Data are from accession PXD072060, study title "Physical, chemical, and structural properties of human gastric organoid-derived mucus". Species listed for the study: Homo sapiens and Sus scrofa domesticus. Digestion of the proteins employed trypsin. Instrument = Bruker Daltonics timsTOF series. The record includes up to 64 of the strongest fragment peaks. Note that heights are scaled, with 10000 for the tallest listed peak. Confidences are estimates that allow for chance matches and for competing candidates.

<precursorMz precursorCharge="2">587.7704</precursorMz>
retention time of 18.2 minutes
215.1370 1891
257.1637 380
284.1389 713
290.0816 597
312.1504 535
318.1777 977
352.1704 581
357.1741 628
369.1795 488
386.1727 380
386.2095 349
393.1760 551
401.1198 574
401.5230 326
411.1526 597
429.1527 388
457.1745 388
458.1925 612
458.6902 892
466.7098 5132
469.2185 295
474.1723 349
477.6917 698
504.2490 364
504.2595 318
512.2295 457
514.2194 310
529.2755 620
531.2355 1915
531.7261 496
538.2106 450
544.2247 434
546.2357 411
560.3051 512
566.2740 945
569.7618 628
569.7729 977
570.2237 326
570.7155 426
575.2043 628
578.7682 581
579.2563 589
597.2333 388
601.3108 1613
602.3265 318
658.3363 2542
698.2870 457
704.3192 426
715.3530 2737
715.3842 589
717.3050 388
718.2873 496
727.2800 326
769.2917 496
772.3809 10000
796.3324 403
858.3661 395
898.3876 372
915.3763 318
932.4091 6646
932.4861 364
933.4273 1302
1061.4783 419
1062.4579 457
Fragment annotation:
318.18: y3+ +GNK
504.26: y4+ +W
601.31: y5+ +P
658.34: y6+ +G
715.35: y7+ +G
772.38: y8+ +G
932.41: y9+ +C[+57.0215]
466.71: y9++
531.24: y10++ +E
915.38: y9-NH3+
458.19: y9-NH3++
215.14: a2+
578.77: precursor-H2O++
579.26: precursor-NH3++
284.14: PW internal
290.08: EC[+57.0215] internal
Plausible peptides:
1. LEC[+57.0215]GGGPWGNK, 99%
Formula: C50H75N15O16S
Theoretical neutral mass: 1173.5237 Da
Precursor mass error: +2.2 ppm
Matched intensity: 61%
Cleavages seen: 8 of 10
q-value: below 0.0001
Measured neutral mass: 1173.526 Da